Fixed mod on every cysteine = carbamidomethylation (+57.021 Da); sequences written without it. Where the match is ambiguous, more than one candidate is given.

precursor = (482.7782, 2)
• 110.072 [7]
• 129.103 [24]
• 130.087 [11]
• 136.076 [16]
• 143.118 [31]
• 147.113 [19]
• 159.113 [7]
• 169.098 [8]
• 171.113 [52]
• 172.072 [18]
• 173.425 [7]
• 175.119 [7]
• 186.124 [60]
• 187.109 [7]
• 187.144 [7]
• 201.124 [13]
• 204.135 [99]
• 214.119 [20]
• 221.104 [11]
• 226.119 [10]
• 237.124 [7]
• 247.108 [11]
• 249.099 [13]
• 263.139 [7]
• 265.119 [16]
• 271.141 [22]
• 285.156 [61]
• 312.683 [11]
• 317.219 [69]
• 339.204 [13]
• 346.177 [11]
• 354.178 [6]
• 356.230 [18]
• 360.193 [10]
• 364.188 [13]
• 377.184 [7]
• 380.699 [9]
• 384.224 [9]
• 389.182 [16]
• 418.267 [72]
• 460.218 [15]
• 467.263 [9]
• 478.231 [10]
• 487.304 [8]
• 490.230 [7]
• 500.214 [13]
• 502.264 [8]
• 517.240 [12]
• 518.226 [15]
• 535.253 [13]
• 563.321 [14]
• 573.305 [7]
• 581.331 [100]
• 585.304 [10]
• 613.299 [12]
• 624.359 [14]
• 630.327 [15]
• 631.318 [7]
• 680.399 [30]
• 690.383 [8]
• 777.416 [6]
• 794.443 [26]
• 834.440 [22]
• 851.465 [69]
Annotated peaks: 147.113: y1+ +K, 204.135: y2+ +G, 317.219: y3+ +I, 418.267: y4+ +T, 581.331: y5+ +Y, 680.399: y6+ +V, 794.443: y7+ +N, 851.465: y8+ +G, 171.113: b2+ +LG, 285.156: b3+ +N, 384.224: b4+ +V, 129.103: y1-H2O+, 130.087: y1-NH3+, 186.124: y2-H2O+, 187.109: y2-NH3+, 201.124: y4-NH3++, 563.321: y5-H2O+, 777.416: y7-NH3+, 834.440: y8-NH3+, 630.327: b6-H2O+, 143.118: a2+, 356.230: a4+, 172.072: internal GN, 214.119: internal NV, 237.124: internal YT-CO, 247.108: internal YT-H2O, 263.139: internal VY, 265.119: internal YT, 271.141: internal GNV, 346.177: internal VYT-H2O, 364.188: internal VYT, 377.184: internal NVY, 478.231: internal NVYT, 136.076: Y immonium
Interpretation: LGNVYTIGK (99%)
Modifications: none
Mass error: +3.0 ppm
Share of listed intensity explained: 77%
Bond coverage: 8 of 8
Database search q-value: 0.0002
Precursor neutral mass: 963.542 Da
Stretches of unproven order: none

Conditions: Sample: Arabidopsis thaliana. Anti-FLAG affinity purification of Pol V from T87 cells, anion exchange, filter-aided urea/IAA processing, trypsin digestion; C18 nanoLC 60 min gradient, Q Exactive data-dependent top 10 HCD. Sample conditions: strain: T87 cell line; material: cultured cells; genotype: stably expressing 3xFLAG-10xHis-NRPE1 and GFP; extract: anti-FLAG affinity purified Pol V complex; medium: JPL3 medium. Proteolytic enzyme: trypsin. MS instrument: Q Exactive | fragmentation: HCD.